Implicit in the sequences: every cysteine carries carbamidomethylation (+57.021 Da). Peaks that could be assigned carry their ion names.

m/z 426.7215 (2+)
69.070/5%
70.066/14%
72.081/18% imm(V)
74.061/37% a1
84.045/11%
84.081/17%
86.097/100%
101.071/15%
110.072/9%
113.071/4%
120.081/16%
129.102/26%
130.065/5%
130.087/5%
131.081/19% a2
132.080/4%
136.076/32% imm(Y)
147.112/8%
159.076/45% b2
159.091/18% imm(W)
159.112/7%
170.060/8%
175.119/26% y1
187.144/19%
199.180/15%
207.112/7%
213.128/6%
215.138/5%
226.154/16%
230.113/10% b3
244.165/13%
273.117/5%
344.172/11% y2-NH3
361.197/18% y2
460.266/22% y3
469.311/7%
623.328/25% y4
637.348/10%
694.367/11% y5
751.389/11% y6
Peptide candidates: {"TGAYVWR": "confident, 99%"}
Modifications: none
Formula: C40H57N11O10
Mass error: -0.6 ppm
Share of listed intensity explained: 46%
Protein match: TROVE domain-containing protein (DPMN_110371, A0A9D4KCI8)
Residues: 58-64
Taxon: Dreissena polymorpha
Precursor neutral mass: 851.428 Da
Order not shown by the fragments: none

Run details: The sample material stems from Dreissena polymorpha. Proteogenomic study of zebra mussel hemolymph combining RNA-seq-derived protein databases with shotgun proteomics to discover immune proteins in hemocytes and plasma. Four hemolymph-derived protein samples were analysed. Cleavage enzyme: trypsin. These spectra were measured on Q Exactive.